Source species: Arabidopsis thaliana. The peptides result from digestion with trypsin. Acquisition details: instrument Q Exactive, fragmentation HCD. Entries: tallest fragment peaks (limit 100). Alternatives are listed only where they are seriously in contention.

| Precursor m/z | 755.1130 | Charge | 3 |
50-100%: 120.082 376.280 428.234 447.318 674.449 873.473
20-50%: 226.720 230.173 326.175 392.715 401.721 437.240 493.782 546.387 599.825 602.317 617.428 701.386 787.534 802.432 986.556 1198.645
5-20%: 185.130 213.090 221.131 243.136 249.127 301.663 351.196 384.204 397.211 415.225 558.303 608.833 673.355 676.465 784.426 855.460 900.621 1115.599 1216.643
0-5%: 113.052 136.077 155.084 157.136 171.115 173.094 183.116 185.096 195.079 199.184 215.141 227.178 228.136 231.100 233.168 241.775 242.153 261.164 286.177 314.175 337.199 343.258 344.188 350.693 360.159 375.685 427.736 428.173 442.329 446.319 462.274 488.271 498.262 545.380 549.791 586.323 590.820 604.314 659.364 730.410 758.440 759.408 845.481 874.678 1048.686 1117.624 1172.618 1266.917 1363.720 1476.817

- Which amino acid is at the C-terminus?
  Lysine, i.e. K.

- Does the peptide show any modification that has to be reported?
  Yes. Modification(s): a TMT 6/10/11-plex tag on the N-terminus and a TMT 6/10/11-plex tag on K18.

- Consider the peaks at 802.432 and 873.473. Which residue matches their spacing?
  Observed difference: 71.041. Matching residue: alanine (A). Residue mass: 71.037.

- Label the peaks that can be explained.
    376.280 y1 +K[TMT6plex]
  447.318 y2 +A
  546.387 y3 +V
  617.428 y4 +A
  674.449 y5 +G
  787.534 y6 +L
  900.621 y7 +L
  488.271 b3 +[TMT6plex]-GSN
  602.317 b4 +N
  701.386 b5 +V
  802.432 b6 +T
  873.473 b7 +A
  986.556 b8 +L
  1115.599 b9 +E
  1216.643 b10 +T
  1363.720 b11 +F
  1476.817 b12 +L
  784.426 b6-H2O
  855.460 b7-H2O
  1198.645 b10-H2O
  845.481 a7
  155.084 int. TA-H2O
  157.136 int. AL-CO
  171.115 int. LG
  173.094 int. TA
  185.130 int. AL
  199.184 int. LL-CO
  213.090 int. ET-H2O
  215.141 int. LE-CO
  221.131 int. TF-CO
  227.178 int. LL
  228.136 int. GAV
  231.100 int. ET
  233.168 int. FL-CO
  242.153 int. LGA
  243.136 int. LE
  249.127 int. TF
  261.164 int. FL
  286.177 int. TAL
  314.175 int. ALE
  326.175 int. LET-H2O
  344.188 int. LET
  415.225 int. TALE
  120.082 immonium F
  230.173 tag ion

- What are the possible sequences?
  [TMT6plex]-GSNNVTALETFLLGAVAK[TMT6plex] - confident

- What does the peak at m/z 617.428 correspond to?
  The m/z 617.428 peak is y4, meaning the last 4 residues (AVAK), charge 1+.